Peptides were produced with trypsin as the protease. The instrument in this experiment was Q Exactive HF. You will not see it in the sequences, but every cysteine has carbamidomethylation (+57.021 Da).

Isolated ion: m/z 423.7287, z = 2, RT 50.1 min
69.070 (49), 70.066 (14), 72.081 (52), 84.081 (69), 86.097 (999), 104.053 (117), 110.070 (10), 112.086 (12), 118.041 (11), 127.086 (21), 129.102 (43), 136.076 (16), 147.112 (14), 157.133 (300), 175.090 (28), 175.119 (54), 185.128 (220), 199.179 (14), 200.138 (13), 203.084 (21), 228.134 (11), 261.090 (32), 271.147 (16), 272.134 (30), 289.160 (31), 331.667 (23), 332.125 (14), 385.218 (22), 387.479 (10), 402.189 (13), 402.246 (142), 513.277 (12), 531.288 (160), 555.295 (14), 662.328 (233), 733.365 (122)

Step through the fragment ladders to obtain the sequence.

The precursor ion (m/z 423.7287, charge 2+) has a neutral mass of 845.443 Da.

The y ions, taken from the C-terminus, build up from water plus a proton (19.018):
y1 175.119: +156.101 = R
y2 289.160: +114.041 = N
y3 402.246: +113.086 = L/I
y4 531.288: +129.042 = E
y5 662.328: +131.040 = M
y6 733.365: +71.037 = A
Interval from the last y ion to the full peptide (MH+): 113.09 = L/I

So the match is IAMELNR, and its mass works out to 845.443 Da. The steps do not tell L from I, so the letters chosen there are not shown by the ladders.

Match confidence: 99%
Fragment assignments: 86.097 [Imm-L/I]; 104.053 [Imm-M]; 112.086 [Imm-R-17]; 157.133 [a2]; 175.090 [AM-28 internal]; 175.119 [y1]; 185.128 [b2]; 200.138 [LN-28 internal]; 203.084 [AM internal]; 228.134 [LN internal]; 261.090 [ME internal]; 272.134 [y2-17]; 289.160 [y2]; 331.667 [y5^2+]; 332.125 [AME internal]; 385.218 [y3-17]; 402.246 [y3]; 513.277 [y4-18]; 531.288 [y4]; 662.328 [y5]; 733.365 [y6]